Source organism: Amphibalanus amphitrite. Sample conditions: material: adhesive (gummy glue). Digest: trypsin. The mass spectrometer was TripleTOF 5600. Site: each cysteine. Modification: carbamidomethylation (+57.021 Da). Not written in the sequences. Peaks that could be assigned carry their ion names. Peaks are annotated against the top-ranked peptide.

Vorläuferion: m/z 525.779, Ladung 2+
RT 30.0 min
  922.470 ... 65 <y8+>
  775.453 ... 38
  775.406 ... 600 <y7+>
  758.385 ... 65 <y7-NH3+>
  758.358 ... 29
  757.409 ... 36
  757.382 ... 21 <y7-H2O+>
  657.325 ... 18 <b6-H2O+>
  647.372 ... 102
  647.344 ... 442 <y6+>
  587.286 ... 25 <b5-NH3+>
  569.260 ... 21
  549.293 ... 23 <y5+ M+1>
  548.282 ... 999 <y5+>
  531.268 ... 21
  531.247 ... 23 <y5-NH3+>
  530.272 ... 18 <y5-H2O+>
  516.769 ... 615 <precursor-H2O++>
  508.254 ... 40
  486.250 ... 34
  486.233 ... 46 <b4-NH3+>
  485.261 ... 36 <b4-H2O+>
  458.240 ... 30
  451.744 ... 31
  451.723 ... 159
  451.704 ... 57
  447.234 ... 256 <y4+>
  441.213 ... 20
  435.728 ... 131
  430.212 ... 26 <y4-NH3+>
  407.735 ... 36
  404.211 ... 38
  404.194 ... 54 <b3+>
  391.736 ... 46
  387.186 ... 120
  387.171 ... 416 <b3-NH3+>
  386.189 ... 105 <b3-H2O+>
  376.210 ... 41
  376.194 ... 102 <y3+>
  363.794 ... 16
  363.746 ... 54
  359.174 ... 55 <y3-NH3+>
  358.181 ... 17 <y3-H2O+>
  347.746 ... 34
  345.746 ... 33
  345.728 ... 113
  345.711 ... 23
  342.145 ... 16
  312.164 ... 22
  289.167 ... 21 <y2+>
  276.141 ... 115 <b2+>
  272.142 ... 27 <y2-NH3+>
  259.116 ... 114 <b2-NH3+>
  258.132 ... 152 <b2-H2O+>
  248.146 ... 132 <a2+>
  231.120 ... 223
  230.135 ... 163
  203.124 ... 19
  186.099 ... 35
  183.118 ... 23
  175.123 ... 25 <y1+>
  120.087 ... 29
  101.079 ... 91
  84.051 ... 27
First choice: QFQVTASNR
Match confidence: 99%
Modifications: none | Monoisotopic mass: 1049.5254 Da | Residues whose order the peaks leave open: none